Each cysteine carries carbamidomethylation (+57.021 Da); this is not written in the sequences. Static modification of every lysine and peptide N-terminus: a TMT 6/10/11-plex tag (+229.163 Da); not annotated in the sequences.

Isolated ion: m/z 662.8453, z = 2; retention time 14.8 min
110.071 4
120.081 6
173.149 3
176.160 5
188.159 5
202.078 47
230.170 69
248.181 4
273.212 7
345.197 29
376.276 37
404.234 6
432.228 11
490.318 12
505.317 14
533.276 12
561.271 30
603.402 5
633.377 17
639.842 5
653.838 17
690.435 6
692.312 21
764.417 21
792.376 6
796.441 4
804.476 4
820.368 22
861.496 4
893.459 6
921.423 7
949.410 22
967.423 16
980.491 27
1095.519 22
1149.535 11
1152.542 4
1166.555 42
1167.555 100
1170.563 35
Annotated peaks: y1 at 376.276; y2 at 505.317; y3 at 633.377; y4 at 764.417; y5 at 893.459; y6 at 980.491; b1 at 345.197; b2 at 432.228; b3 at 561.271; b4 at 692.312; b5 at 820.368; b6 at 949.410; a2 at 404.234; a3 at 533.276; a5 at 792.376; a6 at 921.423; precursor-H2O 2+ at 653.838; intact tag at 230.170
Ranking:
1. DSEMQEK 0.99
Mods: only the fixed ones | Formula: C49[13C]8H95N11[15N]2O20S | Theoretical neutral mass: 1323.6746 Da | Precursor mass error: +1.1 ppm | From protein: UDP-N-acetylglucosamine--N-acetylmuramyl-(pentapeptide) pyrophosphoryl-undecaprenol N-acetylglucosamine transferase (murG, A0A0N0IVE8) | Protein positions: 317-323 | Precursor neutral mass: 1323.676 Da | Stretches of unproven order: none

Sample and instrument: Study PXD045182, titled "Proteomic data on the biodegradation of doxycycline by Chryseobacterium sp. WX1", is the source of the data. Source species: Chryseobacterium sp. P567. The sample: strain: WX1; material: cells; time: 24 h; medium: doxycycline degradation medium. Digestion of the proteins employed trypsin. Spectra from Orbitrap Exploris 480, fragmentation method HCD.